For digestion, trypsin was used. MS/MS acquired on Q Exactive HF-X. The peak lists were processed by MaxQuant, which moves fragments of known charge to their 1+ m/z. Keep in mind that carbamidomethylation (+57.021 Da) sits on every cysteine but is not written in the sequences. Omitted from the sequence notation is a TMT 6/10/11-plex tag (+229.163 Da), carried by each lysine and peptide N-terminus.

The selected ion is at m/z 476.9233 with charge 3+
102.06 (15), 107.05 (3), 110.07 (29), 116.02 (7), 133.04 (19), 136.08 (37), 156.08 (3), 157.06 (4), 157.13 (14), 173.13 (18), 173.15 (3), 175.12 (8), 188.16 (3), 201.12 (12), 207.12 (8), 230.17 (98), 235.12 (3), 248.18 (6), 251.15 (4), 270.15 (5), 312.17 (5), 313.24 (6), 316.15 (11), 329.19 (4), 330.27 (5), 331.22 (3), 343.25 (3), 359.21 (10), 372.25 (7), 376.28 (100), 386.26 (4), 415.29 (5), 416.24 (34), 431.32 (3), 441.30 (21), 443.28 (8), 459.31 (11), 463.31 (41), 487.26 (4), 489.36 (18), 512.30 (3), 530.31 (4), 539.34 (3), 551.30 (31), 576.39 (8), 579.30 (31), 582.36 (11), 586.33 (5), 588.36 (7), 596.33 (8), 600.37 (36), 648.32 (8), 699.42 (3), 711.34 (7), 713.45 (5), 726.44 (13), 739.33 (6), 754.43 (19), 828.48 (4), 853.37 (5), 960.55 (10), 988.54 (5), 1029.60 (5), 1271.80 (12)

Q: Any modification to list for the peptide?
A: No modification to report.

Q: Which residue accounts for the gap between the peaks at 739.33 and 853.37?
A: The gap amounts to 114.04; the matching residue is asparagine (N) at residue mass 114.04.

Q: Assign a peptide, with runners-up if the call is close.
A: EGYCNSLK, 99%

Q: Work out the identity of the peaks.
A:
376.28  y1
489.36  y2
576.39  y3
359.21  b1
416.24  b2
579.30  b3
739.33  b4
853.37  b5
331.22  a1
551.30  a3
711.34  a4
102.06  E immonium
133.04  C(cam) immonium
136.08  Y immonium
230.17  cleaved tag

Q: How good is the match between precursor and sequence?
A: Calculation gives m/z 476.9234, hence an error of -0.3 ppm.

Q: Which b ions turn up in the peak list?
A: b1, b2, b3, b4 and b5.

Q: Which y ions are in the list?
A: y1, y2 and y3.